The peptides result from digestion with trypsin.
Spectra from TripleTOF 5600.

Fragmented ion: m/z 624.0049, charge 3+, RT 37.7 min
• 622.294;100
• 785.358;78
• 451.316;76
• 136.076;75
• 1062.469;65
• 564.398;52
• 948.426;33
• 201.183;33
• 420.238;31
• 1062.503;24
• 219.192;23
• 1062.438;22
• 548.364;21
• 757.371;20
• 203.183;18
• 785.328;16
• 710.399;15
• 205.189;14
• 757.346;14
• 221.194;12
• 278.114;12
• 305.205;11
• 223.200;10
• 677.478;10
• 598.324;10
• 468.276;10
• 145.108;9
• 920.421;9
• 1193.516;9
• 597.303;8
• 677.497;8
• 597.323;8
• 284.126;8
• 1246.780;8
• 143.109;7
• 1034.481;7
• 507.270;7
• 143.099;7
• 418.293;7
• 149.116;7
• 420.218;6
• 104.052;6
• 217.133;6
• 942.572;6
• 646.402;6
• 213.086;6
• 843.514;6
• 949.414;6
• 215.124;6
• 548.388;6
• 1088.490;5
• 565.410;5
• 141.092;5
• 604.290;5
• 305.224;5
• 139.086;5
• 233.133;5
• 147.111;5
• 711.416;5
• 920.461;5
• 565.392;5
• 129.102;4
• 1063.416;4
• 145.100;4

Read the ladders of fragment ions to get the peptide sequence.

Neutral precursor mass: 1868.993 Da, from m/z 624.0049 at charge 3+.

Starting from water plus a proton (19.018), the y series reads from the C-terminus:
y1 451.316: +432.298 = K(+304.21)
y2 564.398: +113.082 = L/I
y3 677.478: +113.080 = L/I
From the final y ion to the whole peptide (MH+): 1192.52 = a stretch that the mass alone does not identify

With a proton (1.007) as the starting point, the b ladder from the N-terminus reads:
b1 420.238: +419.231 = D with the terminal +304.21
b2 507.270: +87.032 = S
b3 622.294: +115.024 = D
b4 785.358: +163.064 = Y
b5 948.426: +163.068 = Y
b6 1062.469: +114.043 = N
b7 1193.516: +131.047 = M
Whole peptide (MH+, less water) minus the last b ion: 658.47 = a stretch that the mass alone does not identify

The peptide assignment is [+304.2054]-DSDYYNMLLK[+304.2054], for which the calculated mass is 1868.980 Da. The mass differences alone cannot distinguish L from I.

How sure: probable, 90%
Peak annotations: 104.05: imm. M, 136.08: imm. Y, 278.11: internal YN, 420.24: b1+, 451.32: y1+, 507.27: b2+, 564.40: y2+, 604.29: b3-H2O+, 622.29: b3+, 677.48: y3+, 785.36: b4+, 920.42: a5+, 948.43: b5+, 1062.47: b6+, 1193.52: b7+